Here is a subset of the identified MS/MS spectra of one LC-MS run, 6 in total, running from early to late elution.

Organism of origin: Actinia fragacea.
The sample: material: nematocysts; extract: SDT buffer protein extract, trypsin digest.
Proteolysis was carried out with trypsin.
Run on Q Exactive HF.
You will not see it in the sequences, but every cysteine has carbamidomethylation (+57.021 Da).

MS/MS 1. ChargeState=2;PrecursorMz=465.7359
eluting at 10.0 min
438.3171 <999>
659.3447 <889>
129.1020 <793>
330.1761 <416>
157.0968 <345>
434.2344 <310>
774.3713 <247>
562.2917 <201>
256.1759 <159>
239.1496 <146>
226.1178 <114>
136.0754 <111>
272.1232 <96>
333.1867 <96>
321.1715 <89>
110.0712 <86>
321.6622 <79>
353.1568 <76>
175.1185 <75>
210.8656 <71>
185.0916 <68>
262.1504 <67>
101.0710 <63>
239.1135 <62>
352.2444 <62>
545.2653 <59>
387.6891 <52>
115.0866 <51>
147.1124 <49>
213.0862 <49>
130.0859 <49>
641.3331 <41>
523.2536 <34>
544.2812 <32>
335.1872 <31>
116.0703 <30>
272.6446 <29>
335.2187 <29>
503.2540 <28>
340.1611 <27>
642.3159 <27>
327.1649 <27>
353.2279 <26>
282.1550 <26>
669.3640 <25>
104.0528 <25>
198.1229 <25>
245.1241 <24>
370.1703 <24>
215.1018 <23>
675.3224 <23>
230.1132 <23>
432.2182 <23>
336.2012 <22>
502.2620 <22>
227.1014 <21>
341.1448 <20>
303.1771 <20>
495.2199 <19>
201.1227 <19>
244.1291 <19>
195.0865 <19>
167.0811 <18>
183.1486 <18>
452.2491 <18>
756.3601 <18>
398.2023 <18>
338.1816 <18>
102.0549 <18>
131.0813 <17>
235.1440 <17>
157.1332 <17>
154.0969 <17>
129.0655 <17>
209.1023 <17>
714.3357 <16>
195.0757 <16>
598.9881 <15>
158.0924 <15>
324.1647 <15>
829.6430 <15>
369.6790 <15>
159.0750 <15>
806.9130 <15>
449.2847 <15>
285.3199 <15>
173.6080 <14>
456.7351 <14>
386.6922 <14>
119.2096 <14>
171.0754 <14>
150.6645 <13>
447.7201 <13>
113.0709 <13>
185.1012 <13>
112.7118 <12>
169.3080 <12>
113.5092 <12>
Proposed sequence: GVDPQTASR, confident
Interpreted peaks: [(101.0710, "imm Q"), (129.1020, "a2"), (131.0813, "AS-CO internal"), (157.0968, "b2"), (158.0924, "y1-NH3"), (159.0750, "AS internal"), (175.1185, "y1"), (185.0916, "DP-CO internal"), (198.1229, "PQ-CO internal"), (213.0862, "DP internal"), (215.1018, "VD internal"), (226.1178, "PQ internal"), (230.1132, "QT internal"), (244.1291, "a3"), (245.1241, "y2-NH3"), (262.1504, "y2"), (272.1232, "b3"), (272.6446, "y5-H2O++"), (321.1715, "y6-H2O++"), (321.6622, "y6-NH3++"), (327.1649, "PQT internal"), (330.1761, "y6++"), (333.1867, "y3"), (341.1448, "DPQ internal"), (387.6891, "y7++"), (398.2023, "PQTA internal"), (434.2344, "y4"), (544.2812, "y5-H2O"), (545.2653, "y5-NH3"), (562.2917, "y5"), (641.3331, "y6-H2O"), (642.3159, "y6-NH3"), (659.3447, "y6"), (774.3713, "y7")]

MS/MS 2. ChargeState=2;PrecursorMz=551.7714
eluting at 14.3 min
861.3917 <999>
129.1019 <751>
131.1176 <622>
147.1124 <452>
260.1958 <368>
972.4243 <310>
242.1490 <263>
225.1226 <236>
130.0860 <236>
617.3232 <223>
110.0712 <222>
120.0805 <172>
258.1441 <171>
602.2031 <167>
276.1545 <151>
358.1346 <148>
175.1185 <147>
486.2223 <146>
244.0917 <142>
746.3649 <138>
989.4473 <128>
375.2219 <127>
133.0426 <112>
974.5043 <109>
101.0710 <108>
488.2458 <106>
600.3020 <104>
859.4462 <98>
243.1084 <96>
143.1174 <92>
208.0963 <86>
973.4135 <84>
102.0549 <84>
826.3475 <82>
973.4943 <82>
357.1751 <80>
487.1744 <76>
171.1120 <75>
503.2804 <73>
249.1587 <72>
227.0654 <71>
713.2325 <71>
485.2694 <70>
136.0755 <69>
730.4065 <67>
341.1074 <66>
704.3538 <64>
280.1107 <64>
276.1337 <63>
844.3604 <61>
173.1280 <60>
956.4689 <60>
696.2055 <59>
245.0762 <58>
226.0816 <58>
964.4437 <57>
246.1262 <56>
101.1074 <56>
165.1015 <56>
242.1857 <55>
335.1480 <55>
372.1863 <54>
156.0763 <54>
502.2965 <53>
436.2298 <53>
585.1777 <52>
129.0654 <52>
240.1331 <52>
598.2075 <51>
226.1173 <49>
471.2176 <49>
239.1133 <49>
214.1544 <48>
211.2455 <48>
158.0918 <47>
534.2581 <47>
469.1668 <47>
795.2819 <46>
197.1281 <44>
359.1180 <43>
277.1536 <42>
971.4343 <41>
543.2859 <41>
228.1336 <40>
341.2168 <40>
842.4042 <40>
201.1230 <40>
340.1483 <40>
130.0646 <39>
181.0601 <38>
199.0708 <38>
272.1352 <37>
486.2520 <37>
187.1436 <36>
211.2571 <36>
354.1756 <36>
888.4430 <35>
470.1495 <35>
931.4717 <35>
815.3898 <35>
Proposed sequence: LQDENQDLK, confident
Interpreted peaks: [(101.0710, "imm Q"), (101.1074, "imm K"), (102.0549, "imm E"), (129.1019, "y1-H2O"), (130.0860, "y1-NH3"), (147.1124, "y1"), (214.1544, "a2"), (225.1226, "b2-NH3"), (242.1490, "b2"), (242.1857, "y2-H2O"), (260.1958, "y2"), (340.1483, "b3-NH3"), (341.1074, "DEN-H2O internal"), (357.1751, "b3"), (358.1346, "NQD internal"), (359.1180, "DEN internal"), (375.2219, "y3"), (471.2176, "NQDL internal"), (485.2694, "y4-H2O"), (486.2223, "b4"), (486.2520, "y4-NH3"), (487.1744, "QDEN internal"), (503.2804, "y4"), (600.3020, "y5-NH3"), (617.3232, "y5"), (746.3649, "y6"), (844.3604, "y7-NH3"), (861.3917, "y7"), (971.4343, "y8-H2O"), (972.4243, "y8-NH3"), (989.4473, "y8")]

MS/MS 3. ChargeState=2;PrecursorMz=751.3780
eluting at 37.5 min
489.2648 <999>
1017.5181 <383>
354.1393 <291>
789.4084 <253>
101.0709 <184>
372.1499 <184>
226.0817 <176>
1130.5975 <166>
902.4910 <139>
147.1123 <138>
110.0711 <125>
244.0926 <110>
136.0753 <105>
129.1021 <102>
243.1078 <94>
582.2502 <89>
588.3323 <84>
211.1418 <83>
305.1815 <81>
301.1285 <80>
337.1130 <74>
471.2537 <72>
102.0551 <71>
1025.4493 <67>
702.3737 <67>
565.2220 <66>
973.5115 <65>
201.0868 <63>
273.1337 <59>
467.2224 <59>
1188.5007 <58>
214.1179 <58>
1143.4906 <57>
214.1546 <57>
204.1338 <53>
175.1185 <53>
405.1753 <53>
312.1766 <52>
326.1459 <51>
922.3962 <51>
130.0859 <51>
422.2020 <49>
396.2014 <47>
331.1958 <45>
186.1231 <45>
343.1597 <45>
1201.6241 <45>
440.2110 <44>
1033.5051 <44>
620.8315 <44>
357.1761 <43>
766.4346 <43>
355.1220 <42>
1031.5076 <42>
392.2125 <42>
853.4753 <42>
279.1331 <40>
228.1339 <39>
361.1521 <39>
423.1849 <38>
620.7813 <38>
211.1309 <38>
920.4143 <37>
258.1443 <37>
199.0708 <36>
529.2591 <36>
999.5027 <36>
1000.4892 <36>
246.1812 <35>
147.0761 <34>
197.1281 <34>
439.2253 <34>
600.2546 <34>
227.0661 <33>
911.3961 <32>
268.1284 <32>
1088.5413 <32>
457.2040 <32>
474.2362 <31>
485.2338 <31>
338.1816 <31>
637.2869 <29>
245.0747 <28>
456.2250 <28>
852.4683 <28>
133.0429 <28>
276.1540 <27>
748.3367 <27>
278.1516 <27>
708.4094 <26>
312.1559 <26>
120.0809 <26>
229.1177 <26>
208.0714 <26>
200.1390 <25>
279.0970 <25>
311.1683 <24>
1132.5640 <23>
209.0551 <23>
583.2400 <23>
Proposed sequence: ENQIDLSNVPSTGK, confident
Interpreted peaks: [(101.0709, "imm Q"), (102.0551, "a1"), (129.1021, "y1-H2O"), (130.0859, "y1-NH3"), (147.1123, "y1"), (186.1231, "y2-H2O"), (197.1281, "VP internal"), (204.1338, "y2"), (214.1179, "NV internal"), (226.0817, "b2-H2O"), (227.0661, "b2-NH3"), (229.1177, "ID internal"), (243.1078, "NQ internal"), (244.0926, "b2"), (305.1815, "y3"), (311.1683, "NVP internal"), (343.1597, "PSTG internal"), (354.1393, "b3-H2O"), (355.1220, "b3-NH3"), (357.1761, "QID internal"), (372.1499, "b3"), (392.2125, "y4"), (467.2224, "b4-H2O"), (471.2537, "y5-H2O"), (485.2338, "b4"), (489.2648, "y5"), (582.2502, "b5-H2O"), (588.3323, "y6"), (600.2546, "b5"), (620.8315, "y12-H2O++"), (702.3737, "y7"), (789.4084, "y8"), (902.4910, "y9"), (999.5027, "y10-H2O"), (1000.4892, "y10-NH3"), (1017.5181, "y10"), (1130.5975, "y11")]

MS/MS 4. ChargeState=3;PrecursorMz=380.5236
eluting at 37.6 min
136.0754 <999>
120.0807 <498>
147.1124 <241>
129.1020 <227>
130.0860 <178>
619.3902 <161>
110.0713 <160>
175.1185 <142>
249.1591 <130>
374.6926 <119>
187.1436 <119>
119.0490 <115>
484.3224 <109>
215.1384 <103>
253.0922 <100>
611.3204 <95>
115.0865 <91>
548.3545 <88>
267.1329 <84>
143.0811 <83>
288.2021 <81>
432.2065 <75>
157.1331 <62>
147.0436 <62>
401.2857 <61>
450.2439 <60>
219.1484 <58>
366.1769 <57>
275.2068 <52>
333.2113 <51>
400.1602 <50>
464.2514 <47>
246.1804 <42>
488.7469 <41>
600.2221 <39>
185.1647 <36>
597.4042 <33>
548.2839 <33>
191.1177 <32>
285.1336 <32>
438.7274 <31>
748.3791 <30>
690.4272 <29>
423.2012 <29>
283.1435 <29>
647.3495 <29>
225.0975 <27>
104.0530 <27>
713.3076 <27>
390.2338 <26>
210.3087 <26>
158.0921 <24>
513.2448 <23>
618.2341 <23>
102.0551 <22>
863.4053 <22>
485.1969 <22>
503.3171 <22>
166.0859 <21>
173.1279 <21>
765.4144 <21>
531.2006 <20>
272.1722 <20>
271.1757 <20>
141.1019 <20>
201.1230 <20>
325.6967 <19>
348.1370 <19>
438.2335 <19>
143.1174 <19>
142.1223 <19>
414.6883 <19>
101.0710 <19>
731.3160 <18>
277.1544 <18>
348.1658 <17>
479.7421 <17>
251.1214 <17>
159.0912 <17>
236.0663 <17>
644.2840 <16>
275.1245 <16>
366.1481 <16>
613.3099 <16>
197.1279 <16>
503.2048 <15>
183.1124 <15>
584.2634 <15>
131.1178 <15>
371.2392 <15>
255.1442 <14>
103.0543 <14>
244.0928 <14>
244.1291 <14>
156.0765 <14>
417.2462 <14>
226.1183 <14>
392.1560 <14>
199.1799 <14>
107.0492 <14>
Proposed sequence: YLDHFMSVK, confident
Interpreted peaks: [(104.0530, "imm M"), (110.0713, "imm H"), (120.0807, "imm F"), (129.1020, "y1-H2O"), (130.0860, "y1-NH3"), (136.0754, "imm Y"), (147.1124, "y1"), (225.0975, "DH-CO internal"), (246.1804, "y2"), (249.1591, "a2"), (253.0922, "DH internal"), (277.1544, "b2"), (285.1336, "HF internal"), (333.2113, "y3"), (348.1370, "FMS-H2O internal"), (366.1481, "FMS internal"), (366.1769, "y6-NH3++"), (374.6926, "y6++"), (400.1602, "DHF internal"), (423.2012, "y7-H2O++"), (432.2065, "y7++"), (464.2514, "y4"), (479.7421, "y8-H2O++"), (488.7469, "y8++"), (503.2048, "HFMS internal"), (513.2448, "LDHF internal"), (531.2006, "DHFM internal"), (611.3204, "y5"), (748.3791, "y6"), (863.4053, "y7")]

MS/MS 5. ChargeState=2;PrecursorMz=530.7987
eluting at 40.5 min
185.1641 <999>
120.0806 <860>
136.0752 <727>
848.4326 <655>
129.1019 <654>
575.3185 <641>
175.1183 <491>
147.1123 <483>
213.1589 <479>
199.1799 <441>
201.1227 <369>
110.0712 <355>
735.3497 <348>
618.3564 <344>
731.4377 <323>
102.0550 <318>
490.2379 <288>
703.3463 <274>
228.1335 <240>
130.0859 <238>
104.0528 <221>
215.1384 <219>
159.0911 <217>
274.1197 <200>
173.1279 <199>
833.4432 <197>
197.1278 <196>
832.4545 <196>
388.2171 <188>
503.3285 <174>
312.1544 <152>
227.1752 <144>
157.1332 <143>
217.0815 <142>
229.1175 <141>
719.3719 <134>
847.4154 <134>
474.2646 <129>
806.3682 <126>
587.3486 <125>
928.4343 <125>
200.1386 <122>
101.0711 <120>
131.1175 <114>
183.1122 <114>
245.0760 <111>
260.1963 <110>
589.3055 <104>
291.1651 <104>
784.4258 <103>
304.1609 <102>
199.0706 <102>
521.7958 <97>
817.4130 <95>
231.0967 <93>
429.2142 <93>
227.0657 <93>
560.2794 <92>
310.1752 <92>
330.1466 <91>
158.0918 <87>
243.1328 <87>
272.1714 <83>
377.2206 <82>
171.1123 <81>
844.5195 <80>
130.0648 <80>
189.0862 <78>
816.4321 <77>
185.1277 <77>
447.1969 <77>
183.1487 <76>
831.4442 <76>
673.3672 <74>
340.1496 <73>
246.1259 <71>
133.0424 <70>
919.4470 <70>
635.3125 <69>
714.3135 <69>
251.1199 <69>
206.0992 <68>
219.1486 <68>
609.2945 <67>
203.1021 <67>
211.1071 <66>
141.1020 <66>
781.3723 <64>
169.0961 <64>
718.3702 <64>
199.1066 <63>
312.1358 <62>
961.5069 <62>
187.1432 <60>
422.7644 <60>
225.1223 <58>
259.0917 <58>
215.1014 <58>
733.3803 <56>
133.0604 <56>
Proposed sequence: VIICPTMVK, confident
Interpreted peaks: [(104.0528, "imm M"), (129.1019, "y1-H2O"), (130.0859, "y1-NH3"), (133.0424, "imm C(cam)"), (147.1123, "y1"), (185.1641, "a2"), (213.1589, "b2"), (312.1358, "PTM-H2O internal"), (330.1466, "PTM internal"), (377.2206, "y3"), (429.2142, "PTMV internal"), (521.7958, "p-H2O++"), (575.3185, "y5"), (735.3497, "y6"), (848.4326, "y7")]

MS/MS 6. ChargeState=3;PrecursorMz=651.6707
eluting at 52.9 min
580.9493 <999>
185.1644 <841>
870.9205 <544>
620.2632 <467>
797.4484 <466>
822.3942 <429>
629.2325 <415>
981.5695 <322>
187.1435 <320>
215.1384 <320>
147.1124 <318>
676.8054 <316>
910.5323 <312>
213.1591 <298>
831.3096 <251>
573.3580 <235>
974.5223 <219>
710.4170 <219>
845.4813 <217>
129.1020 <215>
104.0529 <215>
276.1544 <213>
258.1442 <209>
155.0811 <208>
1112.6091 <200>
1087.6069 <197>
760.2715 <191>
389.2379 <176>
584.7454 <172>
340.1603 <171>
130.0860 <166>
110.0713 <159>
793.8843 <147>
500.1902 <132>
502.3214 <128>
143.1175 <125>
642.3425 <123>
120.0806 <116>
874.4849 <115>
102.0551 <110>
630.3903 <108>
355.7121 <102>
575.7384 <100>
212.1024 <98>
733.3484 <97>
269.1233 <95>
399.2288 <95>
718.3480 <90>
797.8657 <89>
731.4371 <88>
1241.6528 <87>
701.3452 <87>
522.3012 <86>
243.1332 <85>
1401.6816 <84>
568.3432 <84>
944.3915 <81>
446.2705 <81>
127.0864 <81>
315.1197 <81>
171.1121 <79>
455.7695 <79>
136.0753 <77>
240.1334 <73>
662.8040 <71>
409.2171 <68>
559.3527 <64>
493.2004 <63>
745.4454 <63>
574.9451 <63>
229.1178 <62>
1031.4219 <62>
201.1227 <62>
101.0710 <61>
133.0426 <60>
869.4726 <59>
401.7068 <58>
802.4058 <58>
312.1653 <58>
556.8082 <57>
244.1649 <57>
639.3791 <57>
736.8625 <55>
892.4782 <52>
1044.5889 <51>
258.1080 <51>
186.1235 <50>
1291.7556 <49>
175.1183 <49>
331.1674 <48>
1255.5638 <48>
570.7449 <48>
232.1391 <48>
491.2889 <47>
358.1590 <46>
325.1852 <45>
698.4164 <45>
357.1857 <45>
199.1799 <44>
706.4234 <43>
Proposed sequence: LVPGGGACEMALAH(+15.99)ALIEK, confident
Interpreted peaks: [(102.0551, "imm E"), (104.0529, "imm M"), (110.0713, "imm H"), (129.1020, "y1-H2O"), (130.0860, "y1-NH3"), (133.0426, "imm C(cam)"), (147.1124, "y1"), (185.1644, "a2"), (212.1024, "PGG internal"), (213.1591, "b2"), (258.1442, "y2-H2O"), (269.1233, "PGGG internal"), (276.1544, "y2"), (340.1603, "PGGGA internal"), (389.2379, "y3"), (399.2288, "y7++"), (409.2171, "ALAH(+15.99) internal"), (455.7695, "y8++"), (491.2889, "y9++"), (500.1902, "PGGGAC internal"), (502.3214, "y4"), (556.8082, "y10++"), (573.3580, "y5"), (580.9493, "y17+++"), (701.3452, "y12++"), (736.8625, "y13++"), (793.8843, "y15++"), (797.4484, "y7"), (822.3942, "y16++"), (870.9205, "y17++"), (910.5323, "y8"), (981.5695, "y9"), (1112.6091, "y10"), (1241.6528, "y11"), (1401.6816, "y12")]